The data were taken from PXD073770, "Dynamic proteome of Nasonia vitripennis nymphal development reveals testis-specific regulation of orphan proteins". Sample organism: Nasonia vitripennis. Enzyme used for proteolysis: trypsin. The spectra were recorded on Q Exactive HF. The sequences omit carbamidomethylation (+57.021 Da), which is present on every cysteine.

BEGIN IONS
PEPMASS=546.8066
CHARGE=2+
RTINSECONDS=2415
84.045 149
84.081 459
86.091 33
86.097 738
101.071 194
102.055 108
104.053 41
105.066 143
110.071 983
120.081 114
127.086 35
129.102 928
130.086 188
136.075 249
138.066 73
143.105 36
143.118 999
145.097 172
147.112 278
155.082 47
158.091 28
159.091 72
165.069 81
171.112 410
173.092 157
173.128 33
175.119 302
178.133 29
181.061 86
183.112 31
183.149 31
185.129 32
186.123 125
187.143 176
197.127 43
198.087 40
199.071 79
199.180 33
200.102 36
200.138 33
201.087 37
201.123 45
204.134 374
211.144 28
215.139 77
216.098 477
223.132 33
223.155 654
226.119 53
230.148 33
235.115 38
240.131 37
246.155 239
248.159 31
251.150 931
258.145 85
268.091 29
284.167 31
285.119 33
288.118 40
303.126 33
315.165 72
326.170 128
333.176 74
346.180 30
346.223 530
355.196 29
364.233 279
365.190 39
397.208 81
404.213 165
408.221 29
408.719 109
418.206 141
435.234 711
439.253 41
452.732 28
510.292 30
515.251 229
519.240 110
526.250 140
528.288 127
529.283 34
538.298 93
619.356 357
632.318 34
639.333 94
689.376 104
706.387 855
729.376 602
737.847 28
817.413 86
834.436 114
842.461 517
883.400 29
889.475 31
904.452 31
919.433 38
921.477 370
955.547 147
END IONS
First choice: HLLPIDAEGK
Est. probability: 0.99
Mods: none; Chemical formula: C49H81N13O15; Mass error: +1.0 ppm; Taxon: Nasonia vitripennis; Order taken from the database: none
Ion assignments: 84.045 [Imm-E-H2O] | 84.081 [Imm-K-NH3] | 86.097 [Imm-L/I] | 102.055 [Imm-E] | 110.071 [Imm-H] | 129.102 [y1-H2O] | 130.086 [y1-NH3] | 147.112 [y1] | 186.123 [y2-H2O] | 204.134 [y2] | 223.155 [a2] | 251.150 [b2] | 315.165 [y3-H2O] | 326.170 [int(PID)] | 333.176 [y3] | 346.223 [b3-H2O] | 364.233 [b3] | 365.190 [y7++] | 397.208 [int(PIDA)] | 404.213 [y4] | 439.253 [int(LPID)] | 519.240 [y5] | 526.250 [int(PIDAE)] | 632.318 [y6] | 729.376 [y7] | 842.461 [y8] | 889.475 [b8] | 955.547 [y9]
Probably co-isolated: GISQSALPYR, 2+, precursor 546.30. Ions: 171.112 [b2] | 175.119 [y1] | 258.145 [b3] | 435.234 [y3] | 619.356 [y5] | 706.387 [y6] | 921.477 [y8]